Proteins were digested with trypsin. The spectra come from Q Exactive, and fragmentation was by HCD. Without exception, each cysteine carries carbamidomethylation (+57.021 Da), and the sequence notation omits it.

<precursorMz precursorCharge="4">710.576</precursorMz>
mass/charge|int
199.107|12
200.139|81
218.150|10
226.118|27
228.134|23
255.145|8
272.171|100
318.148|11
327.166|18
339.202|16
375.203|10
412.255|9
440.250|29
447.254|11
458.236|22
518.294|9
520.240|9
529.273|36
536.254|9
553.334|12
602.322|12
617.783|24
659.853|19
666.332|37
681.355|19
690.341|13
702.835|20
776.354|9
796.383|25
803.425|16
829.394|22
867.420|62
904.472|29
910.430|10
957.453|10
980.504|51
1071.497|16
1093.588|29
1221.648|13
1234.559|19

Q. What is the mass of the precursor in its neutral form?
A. 2838.275 Da, obtained as 4 × (m/z − 1.00728).

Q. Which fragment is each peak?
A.
mz,ion
200.139,a2
228.134,b2
255.145,y2-NH3
272.171,y2
318.148,internal M[Oxidation]GI
375.203,b3
458.236,y4
520.240,internal FDKE
529.273,y5
536.254,y9++
617.783,y10++
666.332,y6
702.835,y12++
776.354,y13++
829.394,y7
910.430,b7
957.453,y8
1071.497,y9
1234.559,y10

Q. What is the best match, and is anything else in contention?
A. NLFDKEYYSQM[Oxidation]GIYNQYHAGEPR (0.99)
Probably co-isolated: TPQLLADYATQAK (2+, m/z 710.38): b2 199.107, y2 218.150, b3 327.166, b4 440.250, y4 447.254, y5 518.294, b5 553.334, y6 681.355, y7 796.383, y8 867.420, y9 980.504, y10 1093.588, y11 1221.648